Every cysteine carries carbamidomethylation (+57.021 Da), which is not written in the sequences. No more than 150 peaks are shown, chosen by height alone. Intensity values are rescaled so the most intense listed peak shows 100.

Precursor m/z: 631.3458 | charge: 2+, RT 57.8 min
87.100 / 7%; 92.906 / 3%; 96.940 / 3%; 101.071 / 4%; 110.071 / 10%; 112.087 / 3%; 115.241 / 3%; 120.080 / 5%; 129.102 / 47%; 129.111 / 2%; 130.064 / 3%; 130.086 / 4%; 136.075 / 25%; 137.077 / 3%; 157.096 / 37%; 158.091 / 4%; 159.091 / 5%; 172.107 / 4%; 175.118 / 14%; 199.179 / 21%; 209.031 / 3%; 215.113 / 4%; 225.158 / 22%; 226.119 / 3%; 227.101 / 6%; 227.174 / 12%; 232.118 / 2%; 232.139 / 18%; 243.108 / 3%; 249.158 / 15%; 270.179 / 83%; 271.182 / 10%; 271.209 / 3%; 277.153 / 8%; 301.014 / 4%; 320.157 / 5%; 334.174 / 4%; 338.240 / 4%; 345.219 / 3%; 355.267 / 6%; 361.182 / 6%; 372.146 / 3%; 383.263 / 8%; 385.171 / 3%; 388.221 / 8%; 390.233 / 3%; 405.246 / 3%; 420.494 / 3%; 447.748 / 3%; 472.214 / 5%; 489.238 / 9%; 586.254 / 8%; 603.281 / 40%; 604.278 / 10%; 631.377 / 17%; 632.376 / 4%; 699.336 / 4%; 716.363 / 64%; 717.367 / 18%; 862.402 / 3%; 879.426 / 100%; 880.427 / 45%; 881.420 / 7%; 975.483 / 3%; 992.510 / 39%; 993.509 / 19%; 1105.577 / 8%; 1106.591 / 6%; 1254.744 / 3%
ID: GVLLYLNQEGR
Confidence in the match: confident
Formula: C56H92N16O17
Monoisotopic mass: 1260.6826 Da
Error: -4.4 ppm
Share of listed intensity explained: 80%
Bond coverage: 9 of 10
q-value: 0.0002
Neutral mass: 1260.677 Da
Annotation: 101.071: imm Q; 112.087: imm R-NH3; 129.102: a2; 129.111: imm R; 136.075: imm Y; 137.077: imm Y iso1; 157.096: b2; 158.091: y1-NH3; 175.118: y1; 199.179: int(LL-CO); 215.113: y2-NH3; 227.174: int(LL); 232.139: y2; 243.108: int(NQ); 249.158: int(LY-CO); 270.179: b3; 271.182: b3 iso1; 277.153: int(LY); 355.267: a4; 361.182: y3; 372.146: int(NQE); 383.263: b4; 390.233: int(LLY); 472.214: y4-NH3; 489.238: y4; 586.254: y5-NH3; 603.281: y5; 699.336: y6-NH3; 716.363: y6; 717.367: y6 iso1; 862.402: y7-NH3; 879.426: y7; 880.427: y7 iso1; 975.483: y8-NH3; 992.510: y8; 993.509: y8 iso1

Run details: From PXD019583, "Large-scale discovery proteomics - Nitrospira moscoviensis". Species: Nitrospira moscoviensis. Sample conditions: run type: fraction series; strain: M-1; genome: NZ_CP011801.1; material: cells; medium: NOB mineral salts medium with nitrite; setting: membrane bioreactor, steady state; extract: soluble protein fraction, high pH reversed-phase fractionated; fraction: high pH fraction 5. The digestion used trypsin. Data were collected on Q Exactive.